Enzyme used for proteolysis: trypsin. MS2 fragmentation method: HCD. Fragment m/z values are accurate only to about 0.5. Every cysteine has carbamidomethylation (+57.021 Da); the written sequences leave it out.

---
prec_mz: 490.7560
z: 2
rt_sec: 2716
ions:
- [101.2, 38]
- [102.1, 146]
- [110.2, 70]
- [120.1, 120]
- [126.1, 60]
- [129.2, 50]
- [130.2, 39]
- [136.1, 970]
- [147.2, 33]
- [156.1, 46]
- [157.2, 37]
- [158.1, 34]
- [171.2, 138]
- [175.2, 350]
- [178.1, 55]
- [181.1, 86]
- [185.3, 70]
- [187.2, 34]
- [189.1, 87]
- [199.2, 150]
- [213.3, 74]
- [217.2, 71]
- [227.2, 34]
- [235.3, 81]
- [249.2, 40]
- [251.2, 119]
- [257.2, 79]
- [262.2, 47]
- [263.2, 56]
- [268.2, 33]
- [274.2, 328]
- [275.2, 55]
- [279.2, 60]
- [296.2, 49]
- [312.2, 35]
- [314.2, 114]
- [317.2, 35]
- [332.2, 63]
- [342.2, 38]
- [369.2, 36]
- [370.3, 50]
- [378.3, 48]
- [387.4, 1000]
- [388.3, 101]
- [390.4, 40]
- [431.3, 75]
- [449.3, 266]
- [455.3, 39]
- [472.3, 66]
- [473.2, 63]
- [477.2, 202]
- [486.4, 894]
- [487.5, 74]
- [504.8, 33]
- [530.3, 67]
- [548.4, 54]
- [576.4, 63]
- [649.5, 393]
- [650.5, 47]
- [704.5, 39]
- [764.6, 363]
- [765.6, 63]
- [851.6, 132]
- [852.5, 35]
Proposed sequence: ESDYVIVR (0.99)
Modified residues: none
Formula: C43H69N11O15
Calculated monoisotopic mass: 979.4975 Da
Mass error: -0.0 ppm
Intensity explained: 70%
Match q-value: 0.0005
Measured neutral mass: 979.497 Da
Order not fixed by the main ion series: none
Matched peaks:
* 387.4 = y(3)
* 136.1 = immonium Y
* 486.4 = y(4)
* 649.5 = y(5)
* 764.6 = y(6)
* 175.2 = y(1)
* 274.2 = y(2)
* 477.2 = b(4)-H2O
* 199.2 = b(2)-H2O
* 102.1 = a(1)
* 851.6 = y(7)
* 314.2 = b(3)-H2O
* 388.3 = y(3) isotope
* 189.1 = a(2)
* 257.2 = y(2)-NH3
* 487.5 = y(4) isotope
* 217.2 = b(2)
* 332.2 = b(3)
* 765.6 = y(6) isotope
* 576.4 = b(5)-H2O
* 370.3 = y(3)-NH3
* 650.5 = y(5) isotope
* 852.5 = y(7) isotope